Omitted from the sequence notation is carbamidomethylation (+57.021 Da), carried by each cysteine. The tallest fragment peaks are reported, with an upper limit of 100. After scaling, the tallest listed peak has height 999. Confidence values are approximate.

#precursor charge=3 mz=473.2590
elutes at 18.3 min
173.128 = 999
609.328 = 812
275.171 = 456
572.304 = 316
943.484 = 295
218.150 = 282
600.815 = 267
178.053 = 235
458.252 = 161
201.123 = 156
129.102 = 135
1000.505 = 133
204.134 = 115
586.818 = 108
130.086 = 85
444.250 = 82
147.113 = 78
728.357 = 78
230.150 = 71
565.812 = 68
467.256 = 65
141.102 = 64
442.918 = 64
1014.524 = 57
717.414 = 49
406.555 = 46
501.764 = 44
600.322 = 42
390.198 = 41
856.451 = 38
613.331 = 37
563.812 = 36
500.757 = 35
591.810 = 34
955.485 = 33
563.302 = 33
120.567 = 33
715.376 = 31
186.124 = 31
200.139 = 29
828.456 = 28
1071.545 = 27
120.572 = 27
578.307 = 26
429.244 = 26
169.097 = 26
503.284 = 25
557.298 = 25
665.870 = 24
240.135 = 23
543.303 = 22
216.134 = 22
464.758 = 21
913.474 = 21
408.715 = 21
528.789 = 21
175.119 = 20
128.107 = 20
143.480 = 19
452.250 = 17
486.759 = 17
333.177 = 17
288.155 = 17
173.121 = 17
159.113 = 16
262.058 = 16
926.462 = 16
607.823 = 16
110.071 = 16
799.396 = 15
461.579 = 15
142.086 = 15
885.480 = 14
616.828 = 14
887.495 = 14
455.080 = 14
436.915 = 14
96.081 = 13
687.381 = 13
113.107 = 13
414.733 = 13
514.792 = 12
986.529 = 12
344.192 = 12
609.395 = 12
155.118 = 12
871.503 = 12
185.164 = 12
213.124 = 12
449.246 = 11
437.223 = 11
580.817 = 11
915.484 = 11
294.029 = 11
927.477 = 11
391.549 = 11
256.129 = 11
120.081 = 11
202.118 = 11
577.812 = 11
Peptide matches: unassigned
Neutral mass: 1416.755 Da

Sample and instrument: Sample origin: Caenorhabditis elegans. Experimental condition: treatment: BS3 cross-linking; dose: 0.5 mM BS3; extract: in-gel trypsin digest of cross-linked bands. The enzyme used for digestion was trypsin. The mass spectrometer used for acquisition was Orbitrap Ascend.